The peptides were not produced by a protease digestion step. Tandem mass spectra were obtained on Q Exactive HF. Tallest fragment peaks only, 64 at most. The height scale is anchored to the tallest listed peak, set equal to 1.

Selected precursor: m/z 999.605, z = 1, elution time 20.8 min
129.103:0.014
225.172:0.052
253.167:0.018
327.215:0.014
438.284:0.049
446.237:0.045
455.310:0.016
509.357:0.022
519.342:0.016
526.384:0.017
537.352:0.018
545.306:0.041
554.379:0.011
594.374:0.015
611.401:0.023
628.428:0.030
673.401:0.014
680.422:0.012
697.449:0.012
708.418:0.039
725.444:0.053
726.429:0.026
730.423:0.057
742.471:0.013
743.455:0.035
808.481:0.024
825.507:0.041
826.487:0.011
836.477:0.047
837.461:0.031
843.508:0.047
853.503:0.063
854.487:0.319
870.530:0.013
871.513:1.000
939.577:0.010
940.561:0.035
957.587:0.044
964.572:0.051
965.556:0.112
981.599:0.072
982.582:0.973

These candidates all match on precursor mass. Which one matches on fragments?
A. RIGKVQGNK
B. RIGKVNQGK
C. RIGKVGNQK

Pick C, RIGKVGNQK. The number of matched b and y ions is 9 for A, 9 for B and 11 for C.

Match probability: 0.99
Matched peaks: 982.58 p-NH3, 981.60 p-H2O, 853.50 b8, 730.42 y7, 725.44 b7, 438.28 b4-NH3, 836.48 b8-NH3, 843.51 y8, 446.24 y4, 545.31 y5, 825.51 a8, 708.42 b7-NH3, 611.40 b6, 537.35 b5-NH3, 526.38 a5, 455.31 b4, 594.37 b6-NH3, 673.40 y6, 327.22 b3, 129.10 y1-H2O, 697.45 a7, 826.49 y8-NH3, 554.38 b5